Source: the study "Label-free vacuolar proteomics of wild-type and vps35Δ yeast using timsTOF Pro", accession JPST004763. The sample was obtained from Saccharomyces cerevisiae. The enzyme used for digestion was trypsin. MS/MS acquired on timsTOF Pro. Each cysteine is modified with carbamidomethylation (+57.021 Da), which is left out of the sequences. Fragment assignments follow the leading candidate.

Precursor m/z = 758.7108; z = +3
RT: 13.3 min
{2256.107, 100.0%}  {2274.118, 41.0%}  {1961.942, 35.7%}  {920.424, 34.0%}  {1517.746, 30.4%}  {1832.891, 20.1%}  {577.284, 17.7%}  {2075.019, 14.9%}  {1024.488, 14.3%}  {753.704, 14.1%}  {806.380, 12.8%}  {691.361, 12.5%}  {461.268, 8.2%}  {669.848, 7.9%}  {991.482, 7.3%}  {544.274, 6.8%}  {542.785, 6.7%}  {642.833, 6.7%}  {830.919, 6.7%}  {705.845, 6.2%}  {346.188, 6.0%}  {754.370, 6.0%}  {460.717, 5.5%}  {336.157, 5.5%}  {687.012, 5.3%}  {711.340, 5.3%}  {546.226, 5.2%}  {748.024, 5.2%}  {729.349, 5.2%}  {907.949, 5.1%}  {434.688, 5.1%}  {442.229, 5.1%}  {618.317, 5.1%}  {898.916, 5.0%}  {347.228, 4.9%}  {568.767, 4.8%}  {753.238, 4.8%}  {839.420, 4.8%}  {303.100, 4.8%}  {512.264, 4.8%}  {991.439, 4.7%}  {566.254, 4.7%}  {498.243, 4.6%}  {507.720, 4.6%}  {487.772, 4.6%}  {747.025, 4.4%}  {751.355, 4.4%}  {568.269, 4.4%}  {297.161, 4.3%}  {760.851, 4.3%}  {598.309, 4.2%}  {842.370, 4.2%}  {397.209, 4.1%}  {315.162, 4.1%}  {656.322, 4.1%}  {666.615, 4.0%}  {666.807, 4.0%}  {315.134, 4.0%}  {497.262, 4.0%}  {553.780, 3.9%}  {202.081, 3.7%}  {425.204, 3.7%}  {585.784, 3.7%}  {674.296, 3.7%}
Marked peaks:
- y3, 347.23
- y4, 461.27
- y6, 691.36
- y6^2, 346.19
- y7, 806.38
- y8, 920.42
- y8^2, 460.72
- y9, 991.48
- y15^2, 830.92
- y17, 1832.89
- y18, 1961.94
- y19, 2075.02
- b4, 442.23
- b11^2, 585.78
- y10-17^2, 544.27
- y17-18^2, 907.95
- b4-17, 425.20
- b7-17, 711.34
- b8-17, 839.42
- b10-18, 1024.49
- b11-17^2, 577.28
- b17-17^2, 898.92
- prec, 2274.12
Rank 1: QAIETANKADQLANDTENSLK 99%
PTMs: none; Molecular formula: C93H156N28O38; Monoisotopic mass: 2273.1135 Da; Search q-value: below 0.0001; From protein: Import motor subunit, mitochondrial (SSC1, P0CS90); Residues: 554-574; Protein's organism: Saccharomyces cerevisiae; Measured neutral mass: 2273.111 Da